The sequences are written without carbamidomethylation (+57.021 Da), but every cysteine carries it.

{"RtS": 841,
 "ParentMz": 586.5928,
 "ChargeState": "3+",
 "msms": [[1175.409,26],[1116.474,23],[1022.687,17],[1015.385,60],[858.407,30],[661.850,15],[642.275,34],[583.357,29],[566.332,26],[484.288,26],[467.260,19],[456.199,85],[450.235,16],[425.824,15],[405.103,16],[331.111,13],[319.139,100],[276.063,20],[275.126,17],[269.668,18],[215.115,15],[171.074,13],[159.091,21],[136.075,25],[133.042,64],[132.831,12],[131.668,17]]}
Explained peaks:
m/z 319.139: y2
m/z 456.199: y3
m/z 642.275: y4
m/z 1015.385: y7
m/z 1175.409: y8
m/z 484.288: b4
m/z 583.357: b5
m/z 858.407: b7
m/z 467.260: b4-NH3
m/z 566.332: b5-NH3
m/z 275.126: int(HH)
m/z 276.063: int(CD)
m/z 405.103: int(CDE)
m/z 133.042: C(cam) immonium
m/z 136.075: Y immonium
m/z 159.091: W immonium
Best candidate: KLNQVCDEEWHHY - 99%
Modifications: only the fixed ones | Calculated mass: 1756.7628 Da | Precursor mass error: -3.5 ppm | Share of listed intensity explained: 77% | Cleavages seen: 7 of 12 | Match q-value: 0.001 | Precursor neutral mass: 1756.757 Da

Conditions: Protein cleavage by chymotrypsin. Fragmentation by HCD; spectra measured on Q Exactive.